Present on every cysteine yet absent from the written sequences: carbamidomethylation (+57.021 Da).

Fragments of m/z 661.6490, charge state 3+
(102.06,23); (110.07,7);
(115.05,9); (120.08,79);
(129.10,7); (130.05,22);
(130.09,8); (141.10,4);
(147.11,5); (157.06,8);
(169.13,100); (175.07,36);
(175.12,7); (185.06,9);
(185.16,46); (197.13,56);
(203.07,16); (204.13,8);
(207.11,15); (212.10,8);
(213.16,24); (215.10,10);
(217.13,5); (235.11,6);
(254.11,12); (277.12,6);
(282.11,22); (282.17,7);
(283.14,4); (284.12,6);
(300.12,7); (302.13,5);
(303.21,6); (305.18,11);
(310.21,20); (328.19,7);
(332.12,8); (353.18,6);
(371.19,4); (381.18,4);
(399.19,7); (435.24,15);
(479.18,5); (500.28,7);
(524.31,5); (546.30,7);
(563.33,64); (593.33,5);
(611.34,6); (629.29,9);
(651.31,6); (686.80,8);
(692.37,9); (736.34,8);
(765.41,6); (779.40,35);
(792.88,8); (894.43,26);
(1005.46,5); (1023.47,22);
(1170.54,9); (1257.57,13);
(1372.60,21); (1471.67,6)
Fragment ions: 147.11 -> y1; 303.21 -> y2; 563.33 -> y4; 282.17 -> y4++; 692.37 -> y5; 779.40 -> y6; 894.43 -> y7; 1023.47 -> y8; 1170.54 -> y9; 1257.57 -> y10; 629.29 -> y10++; 1372.60 -> y11; 686.80 -> y11++; 1471.67 -> y12; 736.34 -> y12++; 792.88 -> y13++; 203.07 -> b2; 300.12 -> b3; 399.19 -> b4; 611.34 -> b6; 129.10 -> y1-H2O; 130.09 -> y1-NH3; 546.30 -> y4-NH3; 1005.46 -> y8-H2O; 185.06 -> b2-H2O; 282.11 -> b3-H2O; 381.18 -> b4-H2O; 593.33 -> b6-H2O; 175.07 -> a2; 371.19 -> a4; 169.13 -> internal PV-CO; 185.16 -> internal VL-CO; 197.13 -> internal PV; 207.11 -> internal SF-CO; 213.16 -> internal VL; 215.10 -> internal VD; 235.11 -> internal SF; 277.12 -> internal FE; 284.12 -> internal VDS-H2O; 302.13 -> internal VDS; 310.21 -> internal PVL; 328.19 -> internal LVD; 479.18 -> internal DSFE; 524.31 -> internal PVLVD; 102.06 -> immonium E; 120.08 -> immonium F
Candidate: DSPVLVDSFEDSEPYRK
Confidence: 0.99
Next best: none found
Mods: none
Precursor mass error: -0.9 ppm
Intensity explained: 84%
From protein: Histidine-rich glycoprotein (Hrg, Q99PS8)
Measured neutral mass: 1981.925 Da
Residues whose order the peaks leave open: D1-S2, P14-Y15

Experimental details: Derived from Rattus norvegicus. Sample conditions: method: nanoLC-MS/MS, data-dependent acquisition, label-free. Proteolysis: trypsin.